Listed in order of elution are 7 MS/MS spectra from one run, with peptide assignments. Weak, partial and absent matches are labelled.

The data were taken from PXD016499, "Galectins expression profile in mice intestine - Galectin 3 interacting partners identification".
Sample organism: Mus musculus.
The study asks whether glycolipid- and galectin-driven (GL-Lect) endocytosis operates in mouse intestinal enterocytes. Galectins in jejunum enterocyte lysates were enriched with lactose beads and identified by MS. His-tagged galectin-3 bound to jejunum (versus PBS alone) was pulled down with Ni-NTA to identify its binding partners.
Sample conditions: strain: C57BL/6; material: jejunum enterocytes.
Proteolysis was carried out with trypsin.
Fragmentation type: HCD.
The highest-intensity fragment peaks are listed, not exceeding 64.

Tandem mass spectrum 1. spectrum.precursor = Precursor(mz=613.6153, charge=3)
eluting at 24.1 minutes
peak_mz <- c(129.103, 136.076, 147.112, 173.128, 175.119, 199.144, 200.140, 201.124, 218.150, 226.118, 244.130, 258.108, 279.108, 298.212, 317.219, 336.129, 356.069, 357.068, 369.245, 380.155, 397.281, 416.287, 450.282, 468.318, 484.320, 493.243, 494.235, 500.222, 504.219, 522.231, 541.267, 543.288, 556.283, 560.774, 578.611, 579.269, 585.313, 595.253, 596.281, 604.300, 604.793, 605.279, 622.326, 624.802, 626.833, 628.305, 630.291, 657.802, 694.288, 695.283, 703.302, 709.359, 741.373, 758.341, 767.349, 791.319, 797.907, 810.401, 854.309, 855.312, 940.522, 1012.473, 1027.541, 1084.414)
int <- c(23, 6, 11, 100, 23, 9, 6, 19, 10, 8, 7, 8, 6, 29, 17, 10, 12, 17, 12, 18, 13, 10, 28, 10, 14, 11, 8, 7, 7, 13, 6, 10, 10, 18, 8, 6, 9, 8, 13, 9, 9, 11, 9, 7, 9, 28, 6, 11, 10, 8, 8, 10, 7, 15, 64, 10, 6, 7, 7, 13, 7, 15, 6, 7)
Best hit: SLSDM(cam)VHSDTSGDFRK (45%); alternatively SLSD(cam)MVHSDTSGDFRK (20%); alternatively (cam)-SLSDMVHSDTSGDFRK (5%)
Same sequence; the site is what is uncertain.
Fragment annotation, taking the likeliest candidate:
129.103 y1-H2O
147.112 y1
173.128 a2
201.124 b2
450.282 y3
622.326 y5
624.802 y11^2
695.283 b13^2
709.359 y6
767.349 y13-H2O^2
810.401 y7
1012.473 y9

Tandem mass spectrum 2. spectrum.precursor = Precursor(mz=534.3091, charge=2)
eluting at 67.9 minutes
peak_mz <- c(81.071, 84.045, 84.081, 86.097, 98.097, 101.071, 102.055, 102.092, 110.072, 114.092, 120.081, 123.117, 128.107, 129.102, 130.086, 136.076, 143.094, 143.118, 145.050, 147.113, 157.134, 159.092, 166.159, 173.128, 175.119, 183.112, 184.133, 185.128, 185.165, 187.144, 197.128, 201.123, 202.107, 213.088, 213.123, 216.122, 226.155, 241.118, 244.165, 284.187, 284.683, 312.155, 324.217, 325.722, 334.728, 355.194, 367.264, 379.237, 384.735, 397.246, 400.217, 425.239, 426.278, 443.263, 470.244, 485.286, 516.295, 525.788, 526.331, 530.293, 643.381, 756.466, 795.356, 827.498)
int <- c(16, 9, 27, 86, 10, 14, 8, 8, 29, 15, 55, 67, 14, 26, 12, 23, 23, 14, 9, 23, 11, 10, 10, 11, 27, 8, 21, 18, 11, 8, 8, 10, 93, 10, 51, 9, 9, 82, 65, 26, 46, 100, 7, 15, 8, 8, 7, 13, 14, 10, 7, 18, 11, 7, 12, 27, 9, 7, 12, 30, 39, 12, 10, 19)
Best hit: (+26)-VDALLSAQPK (85%)
Mods: an acetaldehyde adduct on the N-terminus
Theoretical neutral mass: 1066.6023 Da
Precursor mass error: +1.3 ppm
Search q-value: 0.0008
Fragment annotation:
84.045 imm. Q-NH3
84.081 imm. K-NH3
86.097 imm. L/I
98.097 a1
101.071 imm. Q
129.102 y1-H2O
130.086 y1-NH3
147.113 y1
213.123 a2
226.155 y2-H2O
241.118 b2
244.165 y2
312.155 b3
355.194 y3-NH3
397.246 a4
400.217 internal-LSAQ
425.239 b4
443.263 y4
530.293 y5
643.381 y6
756.466 y7
827.498 y8

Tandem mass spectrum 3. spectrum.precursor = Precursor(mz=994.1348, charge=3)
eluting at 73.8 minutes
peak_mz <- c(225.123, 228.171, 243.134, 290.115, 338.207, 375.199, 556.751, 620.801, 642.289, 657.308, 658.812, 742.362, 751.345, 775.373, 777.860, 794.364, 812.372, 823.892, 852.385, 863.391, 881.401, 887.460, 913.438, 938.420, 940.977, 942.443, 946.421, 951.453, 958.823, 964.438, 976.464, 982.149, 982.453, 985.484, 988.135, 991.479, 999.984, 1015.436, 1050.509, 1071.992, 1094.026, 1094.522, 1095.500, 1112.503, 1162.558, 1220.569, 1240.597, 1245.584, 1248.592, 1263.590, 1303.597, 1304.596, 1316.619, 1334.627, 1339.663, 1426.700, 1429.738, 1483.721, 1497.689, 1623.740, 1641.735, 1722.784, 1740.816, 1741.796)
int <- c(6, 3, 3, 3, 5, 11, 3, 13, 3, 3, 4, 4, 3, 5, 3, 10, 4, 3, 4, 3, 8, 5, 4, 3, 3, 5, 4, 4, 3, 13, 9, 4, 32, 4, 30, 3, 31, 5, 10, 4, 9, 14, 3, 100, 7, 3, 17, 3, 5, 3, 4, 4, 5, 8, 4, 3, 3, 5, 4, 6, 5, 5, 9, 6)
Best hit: (ac)-LSLEGDHSTPPSAYGSVKPYTNFDAER (85%)
Mods: acetylation on the N-terminus
Elemental formula: C131H194N34O46
Theoretical neutral mass: 2979.3886 Da
Precursor mass error: -2.0 ppm
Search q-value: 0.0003
Fragment annotation:
225.123 b2-H2O
228.171 internal-VK
243.134 b2
338.207 b3-H2O
375.199 y3
556.751 y9^2
620.801 y10^2
657.308 b6
658.812 b13-H2O^2
742.362 y13^2
751.345 y6
777.860 b15^2
794.364 b7
812.372 b16-H2O^2
823.892 y14^2
852.385 y7
863.391 b8-H2O
881.401 b8
942.443 y17-H2O^2
951.453 y17^2
964.438 b9-H2O
982.453 b9
988.135 precursor-H2O^3
991.479 y18-NH3^2
999.984 y18^2
1015.436 y8
1050.509 y19^2
1094.026 y20^2
1094.522 y20^2 13C
1112.503 y9
1162.558 y21^2
1240.597 y10
1245.584 b12-H2O
1248.592 y23^2
1263.590 b12
1303.597 b24^2
1304.596 y24-NH3^2
1316.619 b13-H2O
1334.627 b13
1339.663 y11
1426.700 y12
1483.721 y13
1497.689 b14
1623.740 b16-H2O
1641.735 b16
1722.784 b17-H2O
1740.816 b17

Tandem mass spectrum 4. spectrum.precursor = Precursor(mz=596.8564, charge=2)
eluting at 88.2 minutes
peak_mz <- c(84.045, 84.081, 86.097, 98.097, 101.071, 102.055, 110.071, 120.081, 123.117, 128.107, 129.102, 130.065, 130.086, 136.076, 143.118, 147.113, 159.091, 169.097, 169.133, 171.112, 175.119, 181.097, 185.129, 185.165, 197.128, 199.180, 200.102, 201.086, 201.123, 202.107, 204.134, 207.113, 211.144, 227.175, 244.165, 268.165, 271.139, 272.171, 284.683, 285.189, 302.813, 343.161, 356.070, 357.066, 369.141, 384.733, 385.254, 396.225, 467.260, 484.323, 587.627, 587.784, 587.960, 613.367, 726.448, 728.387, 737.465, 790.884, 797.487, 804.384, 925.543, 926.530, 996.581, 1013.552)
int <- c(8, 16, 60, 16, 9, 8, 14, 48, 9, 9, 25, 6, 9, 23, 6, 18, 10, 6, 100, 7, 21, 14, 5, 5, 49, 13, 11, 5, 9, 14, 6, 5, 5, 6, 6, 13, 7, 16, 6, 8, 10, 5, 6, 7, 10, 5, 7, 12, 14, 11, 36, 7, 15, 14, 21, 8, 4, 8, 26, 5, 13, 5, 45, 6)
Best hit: (+26)-AVAQALEVIPR (85%)
Mods: an acetaldehyde adduct on the N-terminus
Theoretical neutral mass: 1191.6976 Da
Precursor mass error: +0.6 ppm
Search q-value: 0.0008
Fragment annotation:
84.045 imm. E-H2O
86.097 imm. L/I
101.071 imm. Q
102.055 imm. E
143.118 internal-VA-CO
169.133 a2
171.112 internal-VA
175.119 y1
185.129 internal-AL
197.128 b2
200.102 internal-AQ
211.144 internal-IP
268.165 b3
271.139 internal-AQA
272.171 y2
385.254 y3
396.225 b4
467.260 b5
484.323 y4
613.367 y5
726.448 y6
797.487 y7
925.543 y8
996.581 y9

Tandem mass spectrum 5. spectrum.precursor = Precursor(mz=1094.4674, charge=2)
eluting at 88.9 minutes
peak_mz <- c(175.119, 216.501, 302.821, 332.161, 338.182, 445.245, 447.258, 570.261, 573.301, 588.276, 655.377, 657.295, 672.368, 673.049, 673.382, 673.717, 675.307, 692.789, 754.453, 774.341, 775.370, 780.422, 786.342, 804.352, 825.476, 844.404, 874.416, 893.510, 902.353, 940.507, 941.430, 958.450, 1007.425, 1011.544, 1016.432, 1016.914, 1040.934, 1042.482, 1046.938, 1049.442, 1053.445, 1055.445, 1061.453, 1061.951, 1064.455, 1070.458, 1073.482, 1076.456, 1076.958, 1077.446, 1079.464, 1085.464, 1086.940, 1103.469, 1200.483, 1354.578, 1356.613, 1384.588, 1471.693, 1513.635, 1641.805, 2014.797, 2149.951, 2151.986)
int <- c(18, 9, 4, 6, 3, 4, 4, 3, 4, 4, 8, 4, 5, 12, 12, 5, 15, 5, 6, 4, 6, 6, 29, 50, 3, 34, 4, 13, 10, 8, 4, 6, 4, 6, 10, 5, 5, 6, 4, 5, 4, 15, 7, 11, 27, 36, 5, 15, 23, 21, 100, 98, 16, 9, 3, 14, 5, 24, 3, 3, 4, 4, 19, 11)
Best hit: unassigned

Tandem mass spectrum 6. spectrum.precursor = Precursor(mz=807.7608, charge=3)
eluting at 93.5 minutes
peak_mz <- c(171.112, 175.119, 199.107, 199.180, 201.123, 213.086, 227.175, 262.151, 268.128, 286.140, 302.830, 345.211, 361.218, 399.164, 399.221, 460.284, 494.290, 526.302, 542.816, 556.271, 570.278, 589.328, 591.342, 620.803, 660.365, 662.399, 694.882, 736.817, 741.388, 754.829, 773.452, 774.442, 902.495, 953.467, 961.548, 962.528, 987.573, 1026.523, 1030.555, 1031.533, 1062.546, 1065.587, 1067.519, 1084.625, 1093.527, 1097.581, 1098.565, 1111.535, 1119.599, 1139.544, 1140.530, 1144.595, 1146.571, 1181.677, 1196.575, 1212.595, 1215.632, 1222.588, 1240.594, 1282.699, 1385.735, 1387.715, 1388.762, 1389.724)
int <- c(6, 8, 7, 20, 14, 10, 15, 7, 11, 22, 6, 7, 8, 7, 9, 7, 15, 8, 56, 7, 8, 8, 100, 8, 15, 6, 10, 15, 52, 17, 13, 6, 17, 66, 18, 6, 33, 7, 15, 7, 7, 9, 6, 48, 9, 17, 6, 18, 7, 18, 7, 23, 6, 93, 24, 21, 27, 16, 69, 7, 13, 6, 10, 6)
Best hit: not identified

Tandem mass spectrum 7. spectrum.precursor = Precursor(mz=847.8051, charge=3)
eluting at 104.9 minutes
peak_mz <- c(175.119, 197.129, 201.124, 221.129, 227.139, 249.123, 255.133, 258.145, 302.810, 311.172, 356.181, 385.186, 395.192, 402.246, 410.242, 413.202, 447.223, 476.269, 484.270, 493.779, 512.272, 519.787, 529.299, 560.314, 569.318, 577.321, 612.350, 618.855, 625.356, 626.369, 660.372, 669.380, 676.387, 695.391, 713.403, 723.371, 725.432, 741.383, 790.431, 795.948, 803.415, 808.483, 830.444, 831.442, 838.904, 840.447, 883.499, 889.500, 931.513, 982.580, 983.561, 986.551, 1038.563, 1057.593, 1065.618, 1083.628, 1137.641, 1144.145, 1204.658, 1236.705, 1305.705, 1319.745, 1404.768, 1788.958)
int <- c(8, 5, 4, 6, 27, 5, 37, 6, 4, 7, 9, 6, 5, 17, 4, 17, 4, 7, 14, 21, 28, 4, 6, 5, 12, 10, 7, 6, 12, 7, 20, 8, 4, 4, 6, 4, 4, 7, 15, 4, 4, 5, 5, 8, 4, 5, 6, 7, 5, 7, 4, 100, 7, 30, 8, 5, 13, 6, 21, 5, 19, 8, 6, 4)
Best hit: (+26)-VETGVLKPGMVVTFAPVNVTTEVK (80%)
Fragment annotation:
197.129 internal-PV
201.124 internal-VT
221.129 internal-TF-CO
227.139 a2
249.123 internal-TF
255.133 b2
258.145 internal-TGV
311.172 internal-PVN
356.181 b3
395.192 b4-H2O
410.242 internal-PVNV
413.202 b4
476.269 y4
493.779 y9^2
512.272 b5
519.787 b10^2
529.299 y10^2
560.314 b11-H2O^2
569.318 b11^2
577.321 y5
618.855 b12^2
625.356 b6
660.372 b13-H2O^2
669.380 b13^2
676.387 y6
790.431 y7
889.500 y8
986.551 y9
1038.563 b10
1057.593 y10
1137.641 b11
1144.145 y22^2
1204.658 y11
1236.705 b12
1305.705 y12
1319.745 b13-H2O
1404.768 y13
1788.958 y17